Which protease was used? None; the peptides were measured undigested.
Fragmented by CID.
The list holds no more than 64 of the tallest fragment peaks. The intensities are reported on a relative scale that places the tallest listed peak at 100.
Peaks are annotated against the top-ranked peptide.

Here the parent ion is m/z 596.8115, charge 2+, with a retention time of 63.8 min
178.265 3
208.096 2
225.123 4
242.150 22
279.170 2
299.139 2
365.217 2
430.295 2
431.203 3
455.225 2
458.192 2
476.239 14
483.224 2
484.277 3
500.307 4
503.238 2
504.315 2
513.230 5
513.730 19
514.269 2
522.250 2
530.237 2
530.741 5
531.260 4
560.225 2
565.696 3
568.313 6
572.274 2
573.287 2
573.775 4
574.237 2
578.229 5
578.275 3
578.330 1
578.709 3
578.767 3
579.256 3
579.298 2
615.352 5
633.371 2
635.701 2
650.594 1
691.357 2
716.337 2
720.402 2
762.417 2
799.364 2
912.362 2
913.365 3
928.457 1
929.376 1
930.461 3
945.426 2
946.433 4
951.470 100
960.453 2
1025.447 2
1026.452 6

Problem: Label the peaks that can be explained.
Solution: y3 431.20, y4 578.28, y5 691.36, y7 951.47, y7^2 476.24, b2 242.15, b5 615.35, b6 762.42, b8^2 514.27, b2-NH3 225.12

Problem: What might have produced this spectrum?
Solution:
- LQPYLFHQF - 0.99